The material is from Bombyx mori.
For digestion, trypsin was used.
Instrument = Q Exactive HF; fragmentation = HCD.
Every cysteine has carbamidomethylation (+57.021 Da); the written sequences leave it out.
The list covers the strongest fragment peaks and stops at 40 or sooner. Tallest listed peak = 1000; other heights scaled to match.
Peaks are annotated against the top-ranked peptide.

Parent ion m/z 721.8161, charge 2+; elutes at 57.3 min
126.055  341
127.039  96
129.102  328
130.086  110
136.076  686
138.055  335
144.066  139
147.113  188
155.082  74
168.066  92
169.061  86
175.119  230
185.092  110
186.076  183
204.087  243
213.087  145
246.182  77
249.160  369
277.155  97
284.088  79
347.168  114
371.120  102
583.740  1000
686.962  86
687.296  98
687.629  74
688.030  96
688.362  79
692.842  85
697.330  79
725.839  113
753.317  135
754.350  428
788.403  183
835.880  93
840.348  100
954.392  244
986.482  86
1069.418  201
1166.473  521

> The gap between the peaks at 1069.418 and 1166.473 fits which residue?
Spacing 97.055 -> proline (P), residue mass 97.053.

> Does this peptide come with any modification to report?
Yes, namely deamidation on N10.

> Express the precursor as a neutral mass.
1441.618 Da [(m/z − 1.00728) × 2].

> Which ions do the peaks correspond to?
m/z 175.12: y1 +R
m/z 347.17: y3 +GD
m/z 753.32: y7
m/z 840.35: y8 +S
m/z 954.39: y9 +N
m/z 1069.42: y10 +D
m/z 1166.47: y11 +P
m/z 583.74: y11 2+
m/z 277.16: b2 +YI
m/z 249.16: a2
m/z 185.09: internal-PD-CO
m/z 213.09: internal-PD
m/z 136.08: immonium Y

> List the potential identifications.
YIPDNSGAYN(+0.98)GDR
Certainty: 0.95

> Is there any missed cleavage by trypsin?
No.

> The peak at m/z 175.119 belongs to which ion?
The signal at m/z 175.119 corresponds to y1, namely the last residue (R), charge 1+.

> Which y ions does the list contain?
y1, y3, y7, y8, y9, y10 and y11.

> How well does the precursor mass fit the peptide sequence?
The deviation from the calculated m/z of 721.8128 is +4.6 ppm.